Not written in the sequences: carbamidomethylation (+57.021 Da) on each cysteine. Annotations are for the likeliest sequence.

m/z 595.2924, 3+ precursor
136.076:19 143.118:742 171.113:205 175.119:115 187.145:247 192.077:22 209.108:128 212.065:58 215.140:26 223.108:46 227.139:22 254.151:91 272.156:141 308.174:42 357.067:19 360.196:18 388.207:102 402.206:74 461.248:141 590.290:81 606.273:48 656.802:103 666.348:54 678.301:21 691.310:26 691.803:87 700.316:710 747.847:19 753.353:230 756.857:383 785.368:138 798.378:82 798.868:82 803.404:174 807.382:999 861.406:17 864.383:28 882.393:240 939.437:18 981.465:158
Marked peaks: none
Possible peptides: unknown
Observed mass: 1782.855 Da

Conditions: The analysed material came from Brucella abortus. Sample details: strain: 104-M; material: cells. Proteins were subjected to digestion with trypsin. MS/MS acquired on Q Exactive.